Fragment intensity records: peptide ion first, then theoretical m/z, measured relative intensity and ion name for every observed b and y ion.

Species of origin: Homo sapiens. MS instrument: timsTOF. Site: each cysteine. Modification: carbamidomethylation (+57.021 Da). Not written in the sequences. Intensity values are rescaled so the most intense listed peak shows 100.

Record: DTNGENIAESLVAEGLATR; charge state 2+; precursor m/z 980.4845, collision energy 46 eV
(331.125,61) (b(3))
(347.204,41) (y(3))
(388.146,46) (b(4))
(460.288,50) (y(4))
(517.189,100) (b(5))
(517.309,57) (y(5))
(631.232,32) (b(6))
(646.352,31) (y(6))
(717.389,63) (y(7))
(744.316,91) (b(7))
(815.353,53) (b(8))
(816.457,72) (y(8))
(929.541,59) (y(9))
(944.396,20) (b(9))
(1016.573,22) (y(10))
(1145.616,45) (y(11))
(1216.653,30) (y(12))
(1243.580,30) (b(12))
(1443.660,8) (b(14))

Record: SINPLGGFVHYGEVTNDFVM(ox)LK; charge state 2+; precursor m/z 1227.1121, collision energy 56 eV
(407.232,67) (y(3))
(506.301,63) (y(4))
(525.303,76) (b(5))
(582.325,100) (b(6))
(653.369,36) (y(5))
(768.396,44) (y(6))
(786.414,59) (b(8))
(885.483,11) (b(9))
(1022.542,71) (b(10))
(1082.555,42) (y(9))
(1185.605,71) (b(11))
(1242.627,12) (b(12))

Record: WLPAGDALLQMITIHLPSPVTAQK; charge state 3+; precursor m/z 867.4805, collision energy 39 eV
(275.171,5) (y(2))
(300.171,18) (b(2))
(346.208,2) (y(3))
(397.223,4) (b(3))
(414.235,9) (y(8)(2+))
(447.256,10) (y(4))
(468.261,4) (b(4))
(525.282,7) (b(5))
(539.306,8) (y(10)(2+))
(546.325,1) (y(5))
(595.848,3) (y(11)(2+))
(640.309,1) (b(6))
(643.377,10) (y(6))
(646.372,9) (y(12)(2+))
(702.914,2) (y(13)(2+))
(711.346,5) (b(7))
(730.409,4) (y(7))
(768.434,100) (y(14)(2+))
(824.430,2) (b(8))
(827.462,39) (y(8))
(830.948,5) (b(15)(2+))
(832.464,9) (y(15)(2+))
(887.490,3) (b(16)(2+))
(889.006,15) (y(16)(2+))
(937.514,2) (b(9))
(940.546,8) (y(9))
(945.548,14) (y(17)(2+))
(979.532,2) (b(18)(2+))
(981.066,12) (y(18)(2+))
(1038.580,5) (y(19)(2+))
(1065.573,5) (b(10))
(1067.090,10) (y(20)(2+))
(1077.593,5) (b(20)(2+))
(1077.605,10) (y(10))
(1102.609,9) (y(21)(2+))
(1151.135,45) (y(22)(2+))
(1190.689,3) (y(11))
(1196.613,1) (b(11))
(1207.677,3) (y(23)(2+))
(1291.737,2) (y(12))
(1309.697,3) (b(12))
(1404.821,1) (y(13))
(1535.861,1) (y(14))
(1663.920,2) (y(15))

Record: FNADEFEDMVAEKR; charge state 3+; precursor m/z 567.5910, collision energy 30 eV
(262.119,47) (b(2))
(303.214,18) (y(2))
(432.257,32) (y(3))
(489.240,28) (y(8)(2+))
(503.294,45) (y(4))
(562.774,31) (y(9)(2+))
(577.225,19) (b(5))
(602.362,100) (y(5))
(627.295,36) (y(10)(2+))
(684.809,26) (y(11)(2+))
(720.327,34) (y(12)(2+))
(724.294,12) (b(6))
(733.403,14) (y(6))
(777.349,70) (y(13)(2+))
(848.429,26) (y(7))
(968.363,19) (b(8))
(977.472,20) (y(8))
(1124.541,4) (y(9))

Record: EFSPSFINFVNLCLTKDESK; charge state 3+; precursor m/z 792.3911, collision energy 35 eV
(277.118,53) (b(2))
(363.187,89) (y(3))
(364.150,100) (b(3))
(653.837,82) (y(11)(2+))
(840.935,67) (y(14)(2+))
(914.469,69) (y(15)(2+))
(957.985,14) (y(16)(2+))
(980.472,53) (y(8))
(1006.993,71) (b(17)(2+))
(1050.027,89) (y(18)(2+))
(1453.736,29) (y(12))

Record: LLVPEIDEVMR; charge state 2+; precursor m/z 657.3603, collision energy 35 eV
(227.175,49) (b(2))
(405.228,61) (y(3))
(534.270,37) (y(4))
(649.297,24) (y(5))
(762.381,67) (y(6))
(891.424,51) (y(7))
(988.477,100) (y(8))
(1087.545,36) (y(9))